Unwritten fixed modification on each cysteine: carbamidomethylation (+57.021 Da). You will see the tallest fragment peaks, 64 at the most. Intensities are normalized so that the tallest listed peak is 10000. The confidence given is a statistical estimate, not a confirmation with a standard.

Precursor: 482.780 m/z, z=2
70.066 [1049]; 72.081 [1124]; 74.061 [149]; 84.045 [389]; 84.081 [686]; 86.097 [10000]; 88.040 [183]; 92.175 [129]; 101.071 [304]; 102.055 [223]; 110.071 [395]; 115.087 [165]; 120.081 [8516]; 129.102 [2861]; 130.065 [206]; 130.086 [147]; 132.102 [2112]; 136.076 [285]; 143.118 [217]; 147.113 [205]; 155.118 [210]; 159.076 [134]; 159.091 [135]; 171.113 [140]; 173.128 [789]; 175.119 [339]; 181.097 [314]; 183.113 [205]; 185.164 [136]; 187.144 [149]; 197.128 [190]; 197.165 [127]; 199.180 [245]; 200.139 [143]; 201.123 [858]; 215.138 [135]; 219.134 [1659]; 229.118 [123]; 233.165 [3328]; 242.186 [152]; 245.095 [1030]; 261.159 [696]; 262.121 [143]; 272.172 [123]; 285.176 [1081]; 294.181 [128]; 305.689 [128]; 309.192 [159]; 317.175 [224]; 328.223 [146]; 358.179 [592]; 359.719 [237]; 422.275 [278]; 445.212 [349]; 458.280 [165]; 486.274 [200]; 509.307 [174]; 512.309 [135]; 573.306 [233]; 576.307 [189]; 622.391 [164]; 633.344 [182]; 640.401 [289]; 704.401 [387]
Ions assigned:
70.066 → imm(P)
84.081 → imm(K-NH3)
86.097 → imm(L/I)
120.081 → imm(F)
132.102 → y1
201.123 → y2-H2O
219.134 → y2
233.165 → a2
242.186 → internal LK
245.095 → internal PM(ox)
261.159 → b2
317.175 → b5++
358.179 → internal PM(ox)L
445.212 → internal PM(ox)LS
486.274 → internal LKPM(ox)
512.309 → y5-CH4SO
576.307 → y5
633.344 → b5
640.401 → y6-CH4SO
704.401 → y6
Proposed peptide: FLKPM(ox)LSL (0.99)
Modifications: oxidation on M5 | Chemical formula: C46H77N9O11S | Monoisotopic mass: 963.5463 Da | Cleavages seen: 5 of 7 | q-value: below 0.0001 | Protein: UvrABC system protein A (uvrA, B6EM51) | Protein positions: 935-942 | Precursor neutral mass: 963.545 Da

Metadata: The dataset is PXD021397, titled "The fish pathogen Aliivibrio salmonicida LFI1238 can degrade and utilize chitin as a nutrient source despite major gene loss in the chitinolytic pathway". Sampled organism(s): Aliivibrio salmonicida LFI1238. The sample: strain: LFI1238; medium: minimal medium with 1% beta-chitin as sole carbon source; time: mid-exponential phase. Digestion: trypsin. Fragmentation by HCD; spectra measured on Q Exactive.